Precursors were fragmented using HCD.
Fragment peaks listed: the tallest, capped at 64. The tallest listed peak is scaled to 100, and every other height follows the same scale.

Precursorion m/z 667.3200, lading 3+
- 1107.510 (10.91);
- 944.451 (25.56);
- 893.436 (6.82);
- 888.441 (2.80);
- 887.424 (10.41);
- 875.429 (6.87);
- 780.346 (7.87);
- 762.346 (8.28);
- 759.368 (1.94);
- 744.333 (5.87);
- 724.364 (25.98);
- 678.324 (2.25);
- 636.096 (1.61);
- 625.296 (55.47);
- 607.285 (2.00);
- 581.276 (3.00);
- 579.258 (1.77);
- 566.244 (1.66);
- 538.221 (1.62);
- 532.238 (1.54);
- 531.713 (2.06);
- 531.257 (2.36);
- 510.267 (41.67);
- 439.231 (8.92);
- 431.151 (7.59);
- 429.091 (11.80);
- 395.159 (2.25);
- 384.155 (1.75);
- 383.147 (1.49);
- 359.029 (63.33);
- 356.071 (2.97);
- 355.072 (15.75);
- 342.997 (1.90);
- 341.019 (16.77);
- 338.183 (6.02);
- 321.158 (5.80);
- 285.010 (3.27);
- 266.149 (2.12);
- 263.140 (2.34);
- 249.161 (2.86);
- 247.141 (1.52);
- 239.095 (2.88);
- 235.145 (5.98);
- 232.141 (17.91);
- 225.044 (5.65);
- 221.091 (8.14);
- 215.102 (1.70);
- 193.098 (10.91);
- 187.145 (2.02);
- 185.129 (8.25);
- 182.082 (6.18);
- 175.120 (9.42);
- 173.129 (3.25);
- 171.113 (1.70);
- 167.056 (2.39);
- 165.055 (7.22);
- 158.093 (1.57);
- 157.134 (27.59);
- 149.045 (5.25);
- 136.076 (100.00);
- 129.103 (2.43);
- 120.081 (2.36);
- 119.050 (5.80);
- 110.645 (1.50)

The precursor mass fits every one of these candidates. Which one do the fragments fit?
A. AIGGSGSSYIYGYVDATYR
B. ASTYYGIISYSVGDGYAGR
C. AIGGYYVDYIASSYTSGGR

Candidate A: AIGGSGSSYIYGYVDATYR. b and y ions matched in the spectrum: 12 for A, 2 for B and 6 for C.

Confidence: 99%
Ion assignments:
immonium Y	136.08
y_5	625.30
y_4	510.27
a_2	157.13
y_6	724.36
y_8	944.45
int YG-CO	193.10
y_9	1107.51
y_7	887.42
y_1	175.12
y_3	439.23
b_9-H2O	762.35
b_2	185.13
int YG	221.09
b_9	780.35
b_10-H2O	875.43
b_10	893.44
y_2	338.18
int YV-CO	235.15
y_2-NH3	321.16
int YV	263.14
int GSSY	395.16
y_5-H2O	607.29
int YGY	384.16
int IG	171.11
int VD	215.10
y_1-NH3	158.09